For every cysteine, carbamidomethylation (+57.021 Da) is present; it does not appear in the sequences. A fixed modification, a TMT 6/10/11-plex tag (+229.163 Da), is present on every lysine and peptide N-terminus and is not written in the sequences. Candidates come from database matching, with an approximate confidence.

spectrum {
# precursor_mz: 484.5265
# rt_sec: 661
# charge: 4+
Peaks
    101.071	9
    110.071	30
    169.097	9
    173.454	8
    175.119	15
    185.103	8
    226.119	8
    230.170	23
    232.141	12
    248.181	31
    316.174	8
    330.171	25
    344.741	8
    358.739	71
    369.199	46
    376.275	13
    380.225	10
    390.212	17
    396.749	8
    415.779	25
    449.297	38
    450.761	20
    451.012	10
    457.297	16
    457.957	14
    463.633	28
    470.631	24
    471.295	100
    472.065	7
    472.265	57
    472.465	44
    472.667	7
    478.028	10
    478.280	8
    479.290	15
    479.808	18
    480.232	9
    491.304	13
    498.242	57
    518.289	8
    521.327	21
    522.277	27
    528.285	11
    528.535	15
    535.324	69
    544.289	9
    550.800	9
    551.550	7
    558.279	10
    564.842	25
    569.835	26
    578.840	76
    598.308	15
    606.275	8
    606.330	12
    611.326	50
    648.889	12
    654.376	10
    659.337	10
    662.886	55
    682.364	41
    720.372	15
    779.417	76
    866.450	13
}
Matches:
#1 EKPQQSPAIEHGR (99%)
Mods: only the fixed ones; Formula: C78[13C]8H141N23[15N]2O25; Cleavages seen: 10 of 12; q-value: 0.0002; Organism: Homo sapiens
Explained peaks: immonium Q 101.071; immonium H 110.071; int(PA) 169.097; y1 175.119; y3²⁺ 185.103; int(PQ) 226.119; whole tag 230.170; y2 232.141; b2²⁺ 358.739; y3 369.199; y7²⁺ 390.212; b4²⁺ 471.295; y4-H2O 480.232; y4 498.242; b5²⁺ 535.324; b6-H2O²⁺ 569.835; b6²⁺ 578.840; y5 611.326; b8-NH3²⁺ 654.376; b8²⁺ 662.886; y6 682.364; y7 779.417; y8 866.450

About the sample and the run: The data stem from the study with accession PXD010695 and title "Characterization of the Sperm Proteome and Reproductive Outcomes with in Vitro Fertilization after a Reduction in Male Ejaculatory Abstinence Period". Sample: Homo sapiens. The sample: material: sperm from semen; clinical group: normal. The digestion used trypsin. Acquired on Orbitrap Fusion with HCD.